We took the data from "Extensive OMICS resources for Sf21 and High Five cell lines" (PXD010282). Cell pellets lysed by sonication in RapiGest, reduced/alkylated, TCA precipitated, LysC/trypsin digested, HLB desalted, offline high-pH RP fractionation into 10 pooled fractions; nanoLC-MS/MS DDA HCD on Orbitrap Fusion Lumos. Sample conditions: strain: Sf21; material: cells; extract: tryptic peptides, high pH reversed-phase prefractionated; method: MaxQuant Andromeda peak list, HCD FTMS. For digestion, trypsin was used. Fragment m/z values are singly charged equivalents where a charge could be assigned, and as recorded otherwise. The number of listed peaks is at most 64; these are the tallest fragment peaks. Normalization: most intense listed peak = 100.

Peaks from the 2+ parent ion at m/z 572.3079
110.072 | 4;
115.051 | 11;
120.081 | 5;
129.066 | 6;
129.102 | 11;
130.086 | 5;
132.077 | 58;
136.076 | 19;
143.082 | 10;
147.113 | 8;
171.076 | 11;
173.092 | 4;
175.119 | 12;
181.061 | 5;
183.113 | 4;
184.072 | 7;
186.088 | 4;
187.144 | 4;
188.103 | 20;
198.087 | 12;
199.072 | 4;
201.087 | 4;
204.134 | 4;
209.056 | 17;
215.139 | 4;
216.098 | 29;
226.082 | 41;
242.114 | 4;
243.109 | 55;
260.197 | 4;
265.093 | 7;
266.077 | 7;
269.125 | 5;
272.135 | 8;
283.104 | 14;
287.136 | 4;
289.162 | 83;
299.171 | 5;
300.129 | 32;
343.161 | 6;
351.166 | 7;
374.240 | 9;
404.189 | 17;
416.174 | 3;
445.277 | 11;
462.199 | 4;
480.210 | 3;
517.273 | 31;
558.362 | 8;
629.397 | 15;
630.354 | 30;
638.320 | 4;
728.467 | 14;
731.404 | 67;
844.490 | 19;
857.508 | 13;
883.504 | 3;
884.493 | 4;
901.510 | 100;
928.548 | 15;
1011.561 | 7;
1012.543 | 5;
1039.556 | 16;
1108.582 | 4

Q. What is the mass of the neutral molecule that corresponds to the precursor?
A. Neutral mass = 2 × (m/z − 1.00728) = 1142.601 Da.

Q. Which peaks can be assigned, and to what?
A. 175.12 y1 | 186.09 QG internal | 187.14 LT-CO internal | 215.14 LT internal | 226.08 b2-NH3 | 243.11 b2 | 272.14 a3 | 283.10 b3-NH3 | 289.16 y2 | 299.17 QGL internal | 300.13 b3 | 343.16 LDN internal | 404.19 y3 | 517.27 y4 | 630.35 y5 | 731.40 y6 | 844.49 y7 | 883.50 y8-H2O | 901.51 y8 | 1011.56 y9-H2O | 1012.54 y9-NH3

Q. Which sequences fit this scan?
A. NQGLTLLDNR
Match confidence: 99%

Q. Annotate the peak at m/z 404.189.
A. That peak, m/z 404.189, is y3: the last 3 residues (DNR), charge 1+.